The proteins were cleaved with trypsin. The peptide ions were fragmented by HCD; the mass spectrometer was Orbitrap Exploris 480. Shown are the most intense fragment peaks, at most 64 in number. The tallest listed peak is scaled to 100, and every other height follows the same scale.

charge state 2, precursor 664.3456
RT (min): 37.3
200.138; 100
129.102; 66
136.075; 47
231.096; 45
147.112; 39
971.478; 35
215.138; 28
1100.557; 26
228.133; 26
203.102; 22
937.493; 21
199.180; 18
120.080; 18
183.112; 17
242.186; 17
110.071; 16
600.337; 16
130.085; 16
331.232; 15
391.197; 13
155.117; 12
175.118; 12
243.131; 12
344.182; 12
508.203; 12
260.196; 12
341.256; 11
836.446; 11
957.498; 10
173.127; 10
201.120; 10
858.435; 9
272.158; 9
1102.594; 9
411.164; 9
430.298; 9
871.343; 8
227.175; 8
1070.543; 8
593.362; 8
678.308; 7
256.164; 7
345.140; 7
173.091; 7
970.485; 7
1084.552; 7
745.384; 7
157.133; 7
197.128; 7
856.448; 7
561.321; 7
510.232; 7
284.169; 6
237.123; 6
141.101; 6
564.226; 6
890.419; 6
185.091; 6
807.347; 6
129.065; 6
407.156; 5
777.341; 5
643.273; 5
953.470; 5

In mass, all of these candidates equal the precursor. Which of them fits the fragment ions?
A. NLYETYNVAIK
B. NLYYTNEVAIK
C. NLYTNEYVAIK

C, which is NLYTNEYVAIK. b and y ions matched in the spectrum: 8 for A, 8 for B and 10 for C.

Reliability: 0.99
Identified fragments:
129.102 y1-H2O
130.085 y1-NH3
136.075 imm. Y
147.112 y1
200.138 a2
228.133 b2
242.186 y2-H2O
260.196 y2
331.232 y3
345.140 int(TNE)
391.197 b3
407.156 int(NEY)
430.298 y4
508.203 int(YTNE)
593.362 y5
836.446 y7
937.493 y8
1100.557 y9